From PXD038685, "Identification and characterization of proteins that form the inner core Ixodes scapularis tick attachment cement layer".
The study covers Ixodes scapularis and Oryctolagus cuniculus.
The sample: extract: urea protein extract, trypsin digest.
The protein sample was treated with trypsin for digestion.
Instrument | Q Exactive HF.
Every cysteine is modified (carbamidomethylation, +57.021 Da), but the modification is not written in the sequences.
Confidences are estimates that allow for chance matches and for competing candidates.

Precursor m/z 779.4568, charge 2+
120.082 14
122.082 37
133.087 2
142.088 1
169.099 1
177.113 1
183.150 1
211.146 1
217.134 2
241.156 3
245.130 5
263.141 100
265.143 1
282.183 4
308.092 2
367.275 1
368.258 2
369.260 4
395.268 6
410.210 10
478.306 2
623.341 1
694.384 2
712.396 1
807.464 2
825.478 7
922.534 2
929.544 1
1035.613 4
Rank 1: IPALITSEPILFPF
Confidence: 0.99
Other candidates: none close
Chemical formula: C78H120N14O19 | Calculated mass: 1556.8854 Da | Explained intensity: 72% | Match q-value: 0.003 | Observed mass: 1556.899 Da | Termini: one end was not made by the enzyme | Stretches of unproven order: I1-P2, I5-E8, P13-F14
Peaks accounted for: 120.08 immonium F, 169.10 int(PA), 183.15 a2, 211.15 b2, 245.13 y2-H2O, 263.14 y2, 282.18 b3, 367.28 a4, 395.27 b4, 410.21 y3, 807.46 b8-H2O, 825.48 b8, 922.53 b9, 1035.61 b10